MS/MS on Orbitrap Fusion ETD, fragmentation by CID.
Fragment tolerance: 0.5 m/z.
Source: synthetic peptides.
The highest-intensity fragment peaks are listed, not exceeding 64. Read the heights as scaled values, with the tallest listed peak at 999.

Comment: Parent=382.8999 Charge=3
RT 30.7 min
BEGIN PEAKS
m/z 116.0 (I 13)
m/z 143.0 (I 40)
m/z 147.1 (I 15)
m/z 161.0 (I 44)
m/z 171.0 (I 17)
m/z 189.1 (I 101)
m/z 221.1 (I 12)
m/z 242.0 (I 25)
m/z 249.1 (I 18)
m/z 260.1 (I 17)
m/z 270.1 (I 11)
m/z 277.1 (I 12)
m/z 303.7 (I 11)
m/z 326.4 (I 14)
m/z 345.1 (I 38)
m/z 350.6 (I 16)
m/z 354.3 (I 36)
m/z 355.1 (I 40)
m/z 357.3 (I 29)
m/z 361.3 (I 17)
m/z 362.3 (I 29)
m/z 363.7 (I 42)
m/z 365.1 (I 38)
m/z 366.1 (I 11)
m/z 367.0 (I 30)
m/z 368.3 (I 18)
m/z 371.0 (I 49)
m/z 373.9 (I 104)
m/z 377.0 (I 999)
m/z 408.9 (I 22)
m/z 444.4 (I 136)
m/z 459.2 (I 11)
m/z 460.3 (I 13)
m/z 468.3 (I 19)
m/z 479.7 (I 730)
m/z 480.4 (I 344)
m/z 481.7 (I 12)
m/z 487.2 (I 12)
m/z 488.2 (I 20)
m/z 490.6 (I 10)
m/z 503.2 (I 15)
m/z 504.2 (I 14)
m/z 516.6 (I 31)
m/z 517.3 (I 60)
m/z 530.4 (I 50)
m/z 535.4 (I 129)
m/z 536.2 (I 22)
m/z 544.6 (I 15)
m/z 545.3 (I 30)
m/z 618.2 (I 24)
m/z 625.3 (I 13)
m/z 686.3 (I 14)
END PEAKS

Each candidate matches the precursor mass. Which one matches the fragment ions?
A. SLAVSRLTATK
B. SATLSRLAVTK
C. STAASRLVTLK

It is C, STAASRLVTLK. The b and y ion matches total 5 for A, 6 for B and 10 for C.

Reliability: 99%
Explained peaks: 161.0 a2, 189.1 b2, 377.0 precursor-H2O+++, 408.9 y7++, 444.4 y8++ or b9++, 479.7 y9++, 530.4 y10++